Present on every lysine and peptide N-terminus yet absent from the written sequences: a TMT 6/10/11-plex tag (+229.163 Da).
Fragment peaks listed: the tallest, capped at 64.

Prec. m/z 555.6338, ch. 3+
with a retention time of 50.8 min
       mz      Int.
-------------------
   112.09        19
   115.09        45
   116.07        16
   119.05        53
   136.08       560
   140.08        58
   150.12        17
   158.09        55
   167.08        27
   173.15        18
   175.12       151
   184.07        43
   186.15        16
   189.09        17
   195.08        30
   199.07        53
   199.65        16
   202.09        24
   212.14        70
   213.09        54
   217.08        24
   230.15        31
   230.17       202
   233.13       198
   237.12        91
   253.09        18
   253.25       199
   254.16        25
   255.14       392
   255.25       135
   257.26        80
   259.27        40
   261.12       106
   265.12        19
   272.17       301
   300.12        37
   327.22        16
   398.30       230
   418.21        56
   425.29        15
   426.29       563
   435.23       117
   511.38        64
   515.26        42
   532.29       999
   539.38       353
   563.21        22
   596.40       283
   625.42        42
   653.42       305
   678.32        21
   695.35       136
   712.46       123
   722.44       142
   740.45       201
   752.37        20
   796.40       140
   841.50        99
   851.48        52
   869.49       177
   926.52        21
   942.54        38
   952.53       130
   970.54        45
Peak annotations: 175.12: y1 +R, 272.17: y2 +P, 435.23: y3 +Y, 532.29: y4 +P, 695.35: y5 +Y, 796.40: y6 +T, 327.22: b1 +P, 426.29: b2 +V, 539.38: b3 +L, 596.40: b4 +G, 653.42: b5 +G, 740.45: b6 +S, 869.49: b7 +E, 970.54: b8 +T, 158.09: y1-NH3, 254.16: y2-H2O, 255.14: y2-NH3, 418.21: y3-NH3, 515.26: y4-NH3, 678.32: y5-NH3, 722.44: b6-H2O, 851.48: b7-H2O, 952.53: b8-H2O, 398.30: a2, 511.38: a3, 625.42: a5, 712.46: a6, 841.50: a7, 942.54: a8, 189.09: int SE-CO, 199.07: int SE-H2O, 217.08: int SE, 233.13: int YP-CO, 237.12: int TY-CO, 261.12: int YP, 265.12: int TY, 112.09: R-NH3 immonium, 136.08: Y immonium, 230.17: intact tag
Rank 1: PVLGGSETYPYPR (confident)
Molecular formula: C74[13C]4H118N17[15N]O22; Theoretical neutral mass: 1663.8773 Da; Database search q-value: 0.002; Order not shown by the fragments: none

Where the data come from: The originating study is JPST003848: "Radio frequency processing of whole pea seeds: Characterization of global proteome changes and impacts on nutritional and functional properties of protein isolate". Origin (species): Lathyrus oleraceus subsp. oleraceus. Experimental condition: material: seed protein isolate. Enzymatic digestion was performed using trypsin. Source instrument: Q Exactive.